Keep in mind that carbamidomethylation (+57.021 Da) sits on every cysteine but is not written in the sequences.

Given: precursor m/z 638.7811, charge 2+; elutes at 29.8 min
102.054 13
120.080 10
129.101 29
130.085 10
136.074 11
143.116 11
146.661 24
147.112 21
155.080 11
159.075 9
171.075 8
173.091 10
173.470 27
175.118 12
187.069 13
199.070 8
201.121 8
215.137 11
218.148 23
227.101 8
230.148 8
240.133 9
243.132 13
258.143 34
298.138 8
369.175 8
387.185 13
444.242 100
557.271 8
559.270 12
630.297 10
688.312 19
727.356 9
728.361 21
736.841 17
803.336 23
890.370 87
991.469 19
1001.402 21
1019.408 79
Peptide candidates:
1) SGIESDEDPEAK - high, 99%
PTMs: none
Formula: C51H81N13O25
Calculated mass: 1275.5467 Da
Precursor error: +0.8 ppm
Matched intensity: 70%
Bond coverage: 8 of 11
Order not fixed by the main ion series: S1-I3, P9-E10
Fragment ions:
m/z 102.054: E immonium
m/z 129.101: y1-H2O
m/z 130.085: y1-NH3
m/z 147.112: y1
m/z 201.121: y2-NH3
m/z 215.137: IE-CO internal
m/z 218.148: y2
m/z 227.101: PE internal
m/z 230.148: a3
m/z 240.133: b3-H2O
m/z 243.132: IE internal
m/z 258.143: b3
m/z 298.138: PEA internal
m/z 369.175: b4-H2O
m/z 387.185: b4
m/z 444.242: y4
m/z 559.270: y5
m/z 688.312: y6
m/z 803.336: y7
m/z 890.370: y8
m/z 1001.402: y9-H2O
m/z 1019.408: y9

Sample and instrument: Origin (species): Labeo rohita. Recorded for this sample: material: intestine tissue; treatment: vehicle (PBS injection); time: 48 hours post infection. Protease used: trypsin. Peptides were fragmented with HCD and the spectra were recorded on Orbitrap Fusion.